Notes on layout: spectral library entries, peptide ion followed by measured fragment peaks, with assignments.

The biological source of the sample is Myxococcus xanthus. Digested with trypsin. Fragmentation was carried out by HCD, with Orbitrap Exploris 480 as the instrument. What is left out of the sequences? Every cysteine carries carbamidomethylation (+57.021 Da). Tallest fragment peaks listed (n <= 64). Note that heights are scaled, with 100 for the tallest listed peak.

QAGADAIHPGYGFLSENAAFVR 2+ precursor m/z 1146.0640
322.187	1 internal AIH
325.196	1
425.180	2 b5-H2O
426.162	5 b5-NH3
443.190	2 b5
486.235	1 a6
492.290	1 y4
496.217	1 b6-H2O
497.199	7 b6-NH3
499.252	2
514.227	4 b6
582.286	1
599.319	2 a7
609.294	2 b7-H2O
610.285	3 b7-NH3
627.311	5 b7
677.381	2 y6
719.345	3
736.374	5 a8
746.362	5 b8-H2O
747.345	14 b8-NH3
764.369	22 b8
764.893	3
823.911	3 y15-H2O 2+
824.415	4 y15-NH3 2+
832.909	8 y15 2+
893.448	2 y8
924.979	6 y17 2+
925.474	9 y17 2+ iso1
982.476	2 y18 2+
988.482	1
1000.492	1
1006.512	2
1046.516	3 y20 2+
1064.501	2
1082.522	2
1124.513	1
1128.025	2
1128.555	6
1137.075	26 precursor-H2O 2+
1137.556	100 precursor-NH3 2+
1139.022	7
1153.600	1 y10
1164.578	1
1210.623	5 y11
1267.621	1
1374.708	2
1382.691	2
1383.137	1
1430.712	4 y13
1527.757	56 y14
1528.142	1
1664.827	14 y15
1666.786	5
1777.892	2 y16
1836.843	1
1848.997	1
Match probability: 99%

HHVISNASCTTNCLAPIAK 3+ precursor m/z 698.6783
258.099	10
275.125	29 b2
282.179	10 internal LAP
284.160	31
300.083	13
302.169	10
318.092	25
335.671	10 b6-H2O 2+
344.680	15 b6 2+
345.175	9
356.180	10 b3-H2O
374.192	12 b3
380.199	31 b7 2+
414.704	8 b8-H2O 2+
415.202	9 b8-NH3 2+
423.715	15 b8 2+
428.287	100 y4
432.205	9
449.214	11
487.279	18 b4
499.323	36 y5
500.320	10
560.274	11
595.780	12 b11-H2O 2+
596.265	8 b11-NH3 2+
612.409	21 y6
613.404	9
664.020	9
681.334	8
688.356	18 b6
689.344	8
690.359	12
692.370	19
693.047	12
693.380	32
741.807	11 b13 2+
742.304	12 b13 2+ iso1
759.388	22 b7
764.387	8
772.441	28 y7
773.430	11
828.412	18 b8-H2O
829.399	11 b8-NH3
832.944	9
833.456	9
846.427	24 b8
865.432	9
886.482	30 y8
891.393	8
896.963	10
916.482	12
945.509	9
950.505	8
959.497	10
960.025	15
960.531	26
980.473	31
987.536	25 y9
996.046	14
1006.442	8 b9
1054.449	9
1088.575	18 y10
1089.546	10
1248.590	11 y11
Match probability: 99%